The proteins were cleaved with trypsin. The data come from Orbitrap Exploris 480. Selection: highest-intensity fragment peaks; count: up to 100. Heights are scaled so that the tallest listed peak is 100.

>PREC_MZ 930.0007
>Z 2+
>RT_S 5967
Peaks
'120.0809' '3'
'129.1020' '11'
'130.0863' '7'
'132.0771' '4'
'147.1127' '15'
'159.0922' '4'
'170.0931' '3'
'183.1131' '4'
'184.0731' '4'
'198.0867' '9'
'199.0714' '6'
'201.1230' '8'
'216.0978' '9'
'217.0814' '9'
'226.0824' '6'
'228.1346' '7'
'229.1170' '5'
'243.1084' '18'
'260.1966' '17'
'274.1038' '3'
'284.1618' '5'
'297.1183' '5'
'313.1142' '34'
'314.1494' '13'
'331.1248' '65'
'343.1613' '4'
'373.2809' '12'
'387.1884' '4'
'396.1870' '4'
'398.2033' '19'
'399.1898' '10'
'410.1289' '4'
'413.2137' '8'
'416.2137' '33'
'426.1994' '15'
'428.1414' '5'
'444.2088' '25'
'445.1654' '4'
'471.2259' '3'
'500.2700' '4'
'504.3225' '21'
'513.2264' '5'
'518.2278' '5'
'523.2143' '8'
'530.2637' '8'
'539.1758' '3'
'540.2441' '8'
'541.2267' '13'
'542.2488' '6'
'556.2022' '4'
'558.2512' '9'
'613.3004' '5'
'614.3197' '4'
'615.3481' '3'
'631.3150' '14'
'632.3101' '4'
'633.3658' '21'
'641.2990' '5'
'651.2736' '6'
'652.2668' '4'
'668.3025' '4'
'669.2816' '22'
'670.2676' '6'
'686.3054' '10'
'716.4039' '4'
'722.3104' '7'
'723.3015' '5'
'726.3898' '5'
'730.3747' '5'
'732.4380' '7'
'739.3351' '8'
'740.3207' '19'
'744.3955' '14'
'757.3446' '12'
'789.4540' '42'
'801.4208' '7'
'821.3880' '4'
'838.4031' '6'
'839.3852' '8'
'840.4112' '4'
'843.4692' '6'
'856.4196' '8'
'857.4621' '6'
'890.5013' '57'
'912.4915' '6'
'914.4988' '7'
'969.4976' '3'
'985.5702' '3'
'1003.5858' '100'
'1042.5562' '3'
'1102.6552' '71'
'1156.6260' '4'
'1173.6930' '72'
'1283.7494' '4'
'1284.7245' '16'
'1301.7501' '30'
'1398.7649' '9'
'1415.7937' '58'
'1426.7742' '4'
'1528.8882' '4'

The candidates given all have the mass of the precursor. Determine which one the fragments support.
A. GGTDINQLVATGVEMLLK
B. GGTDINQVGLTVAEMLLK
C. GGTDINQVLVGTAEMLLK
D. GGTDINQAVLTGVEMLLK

Choice D, GGTDINQAVLTGVEMLLK.

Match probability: 99%
Assigned peaks: 129.10 (y1-H2O), 130.09 (y1-NH3), 147.11 (y1), 198.09 (b3-H2O), 199.07 (TD-H2O internal), 201.12 (DI-CO internal), 216.10 (b3), 217.08 (TD internal), 228.13 (IN internal), 229.12 (DI internal), 243.11 (NQ internal), 260.20 (y2), 274.10 (GTD internal), 313.11 (b4-H2O), 331.12 (b4), 343.16 (DIN internal), 373.28 (y3), 387.19 (GTDI internal), 413.21 (NQAV internal), 416.21 (a5), 426.20 (b5-H2O), 444.21 (b5), 504.32 (y4), 540.24 (b6-H2O), 541.23 (b6-NH3), 558.25 (b6), 615.35 (y5-H2O), 633.37 (y5), 668.30 (b7-H2O), 669.28 (b7-NH3), 686.31 (b7), 732.44 (y6), 739.34 (b8-H2O), 740.32 (b8-NH3), 757.34 (b8), 789.45 (y7), 838.40 (b9-H2O), 839.39 (b9-NH3), 856.42 (b9), 890.50 (y8), 969.50 (b10), 985.57 (y9-H2O), 1003.59 (y9), 1102.66 (y10), 1173.69 (y11), 1283.75 (y12-H2O), 1284.72 (y12-NH3), 1301.75 (y12), 1398.76 (y13-NH3), 1415.79 (y13), 1528.89 (y14)